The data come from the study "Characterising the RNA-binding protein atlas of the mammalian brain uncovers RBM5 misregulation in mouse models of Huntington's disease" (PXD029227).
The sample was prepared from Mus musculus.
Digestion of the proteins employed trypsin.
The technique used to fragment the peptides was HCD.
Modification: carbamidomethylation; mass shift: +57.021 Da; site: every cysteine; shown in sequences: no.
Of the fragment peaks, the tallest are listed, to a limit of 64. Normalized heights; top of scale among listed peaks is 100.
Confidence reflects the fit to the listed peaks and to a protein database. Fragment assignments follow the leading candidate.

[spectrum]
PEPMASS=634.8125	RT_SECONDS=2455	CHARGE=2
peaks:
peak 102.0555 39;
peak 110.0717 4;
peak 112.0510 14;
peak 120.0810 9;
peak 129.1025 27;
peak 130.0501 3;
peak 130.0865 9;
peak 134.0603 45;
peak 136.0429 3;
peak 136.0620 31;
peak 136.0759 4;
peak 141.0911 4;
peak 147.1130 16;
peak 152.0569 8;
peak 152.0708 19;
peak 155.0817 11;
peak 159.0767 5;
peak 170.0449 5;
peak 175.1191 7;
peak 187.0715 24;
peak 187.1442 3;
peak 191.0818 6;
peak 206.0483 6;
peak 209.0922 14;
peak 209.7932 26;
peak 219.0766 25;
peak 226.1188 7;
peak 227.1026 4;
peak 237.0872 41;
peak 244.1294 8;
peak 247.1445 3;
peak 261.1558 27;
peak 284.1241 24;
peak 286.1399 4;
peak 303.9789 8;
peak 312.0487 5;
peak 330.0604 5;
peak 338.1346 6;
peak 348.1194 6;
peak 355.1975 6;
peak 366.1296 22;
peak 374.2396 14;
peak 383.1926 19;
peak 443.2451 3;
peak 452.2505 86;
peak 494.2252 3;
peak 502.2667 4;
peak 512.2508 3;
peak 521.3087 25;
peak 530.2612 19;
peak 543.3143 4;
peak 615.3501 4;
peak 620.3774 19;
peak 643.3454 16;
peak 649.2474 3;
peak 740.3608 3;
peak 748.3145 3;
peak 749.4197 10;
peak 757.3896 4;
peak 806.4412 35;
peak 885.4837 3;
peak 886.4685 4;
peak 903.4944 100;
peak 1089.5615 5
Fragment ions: no assignments
Top hit: unidentified
Precursor neutral mass: 1267.610 Da